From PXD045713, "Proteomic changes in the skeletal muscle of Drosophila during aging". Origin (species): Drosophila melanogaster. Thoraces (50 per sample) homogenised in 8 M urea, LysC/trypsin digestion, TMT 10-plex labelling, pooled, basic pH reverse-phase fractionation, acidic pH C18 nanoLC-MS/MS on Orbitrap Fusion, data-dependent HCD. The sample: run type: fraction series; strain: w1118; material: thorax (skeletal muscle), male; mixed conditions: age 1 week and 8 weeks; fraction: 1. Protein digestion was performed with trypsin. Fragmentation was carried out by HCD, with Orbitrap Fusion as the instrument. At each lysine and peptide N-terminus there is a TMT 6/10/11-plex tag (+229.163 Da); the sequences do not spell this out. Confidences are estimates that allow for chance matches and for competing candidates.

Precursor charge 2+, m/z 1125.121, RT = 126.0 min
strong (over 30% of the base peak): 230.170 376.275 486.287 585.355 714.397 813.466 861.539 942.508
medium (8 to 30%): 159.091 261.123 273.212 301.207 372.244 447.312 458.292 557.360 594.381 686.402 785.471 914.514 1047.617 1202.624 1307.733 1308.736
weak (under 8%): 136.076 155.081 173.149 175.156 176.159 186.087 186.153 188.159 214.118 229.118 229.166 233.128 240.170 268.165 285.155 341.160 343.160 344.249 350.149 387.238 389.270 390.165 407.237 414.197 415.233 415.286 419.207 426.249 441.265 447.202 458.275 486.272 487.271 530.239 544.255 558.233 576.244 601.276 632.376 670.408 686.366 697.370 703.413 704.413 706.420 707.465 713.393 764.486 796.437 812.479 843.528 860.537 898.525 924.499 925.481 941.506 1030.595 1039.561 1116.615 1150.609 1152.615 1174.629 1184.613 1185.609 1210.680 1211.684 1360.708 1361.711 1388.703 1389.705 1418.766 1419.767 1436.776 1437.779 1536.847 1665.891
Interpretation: AANVEVEPYWPGLFAK (near certain, 99%)
PTMs: only the fixed ones
Molecular formula: C102[13C]8H163N21[15N]2O27
Theoretical neutral mass: 2248.2298 Da
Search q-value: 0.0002
Identified fragments:
- immonium Y, 136.08
- int PG, 155.08
- immonium W, 159.09
- int AN, 186.09
- int NV, 214.12
- int VE, 229.12
- whole tag, 230.17
- int PY-CO, 233.13
- int PY, 261.12
- int PGL, 268.17
- a1+, 273.21
- int ANV, 285.16
- b1+, 301.21
- int WPG, 341.16
- int NVE, 343.16
- a2+, 344.25
- int YW, 350.15
- b2+, 372.24
- y1+, 376.28
- int EPY, 390.17
- int ANVE, 414.20
- int PGLF, 415.23
- int PYW, 447.20
- y2+, 447.31
- a3+, 458.29
- int PGLFA, 486.27
- b3+, 486.29
- int PYWP, 544.26
- a4+, 557.36
- int EPYW, 576.24
- b4+, 585.36
- y3+, 594.38
- int PYWPG, 601.28
- a5+, 686.40
- b5-NH3+, 697.37
- y4+, 707.47
- b5+, 714.40
- y5+, 764.49
- a6+, 785.47
- b6-NH3+, 796.44
- b6+, 813.47
- y6+, 861.54
- a7+, 914.51
- b7-H2O+, 924.50
- b7-NH3+, 925.48
- b7+, 942.51
- y7-NH3+, 1030.60
- b8+, 1039.56
- y7+, 1047.62
- parent-NH3++, 1116.62
- a9+, 1174.63
- b9-H2O+, 1184.61
- b9-H2O+ M+1, 1185.61
- b9+, 1202.62
- y8+, 1210.68
- y8+ M+1, 1211.68
- y9+, 1307.73
- y9+ M+1, 1308.74
- a10+, 1360.71
- a10+ M+1, 1361.71
- b10+, 1388.70
- b10+ M+1, 1389.71
- y10-H2O+, 1418.77
- y10-H2O+ M+1, 1419.77
- y10+, 1436.78
- y10+ M+1, 1437.78